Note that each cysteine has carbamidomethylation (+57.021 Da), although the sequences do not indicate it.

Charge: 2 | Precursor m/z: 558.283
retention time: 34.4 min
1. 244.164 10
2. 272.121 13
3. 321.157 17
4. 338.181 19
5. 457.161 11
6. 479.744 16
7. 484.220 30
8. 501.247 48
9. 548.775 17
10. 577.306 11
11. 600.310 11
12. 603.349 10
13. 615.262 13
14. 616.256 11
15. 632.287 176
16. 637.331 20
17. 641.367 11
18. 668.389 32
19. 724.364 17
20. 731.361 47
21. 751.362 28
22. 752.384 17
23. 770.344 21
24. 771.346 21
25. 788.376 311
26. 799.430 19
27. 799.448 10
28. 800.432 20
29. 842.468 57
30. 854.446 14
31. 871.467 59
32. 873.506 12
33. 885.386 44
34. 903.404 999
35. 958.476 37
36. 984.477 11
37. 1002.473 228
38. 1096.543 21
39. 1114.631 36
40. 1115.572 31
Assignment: IVDGVMYYR
Confidence: 0.99
Mods: none
Molecular formula: C51H78N12O14S
Theoretical neutral mass: 1114.5481 Da
Explained intensity: 77%
Backbone bonds with an ion: 7 of 8
Order taken from the database: Y8-R9
Fragment annotation: 321.157 = y2-NH3, 338.181 = y2, 484.220 = y3-NH3, 501.247 = y3, 615.262 = y4-NH3, 632.287 = y4, 731.361 = y5, 771.346 = y6-NH3, 788.376 = y6, 885.386 = y7-H2O, 903.404 = y7, 1002.473 = y8

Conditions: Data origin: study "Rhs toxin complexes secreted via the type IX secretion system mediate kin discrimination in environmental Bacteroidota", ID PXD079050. Species of origin: Chryseobacterium nematophagum. Sample conditions: material: culture supernatant (secreted proteins); time: overnight culture; extract: TCA precipitation. The peptides result from digestion with trypsin. Acquisition instrument: timsTOF HT.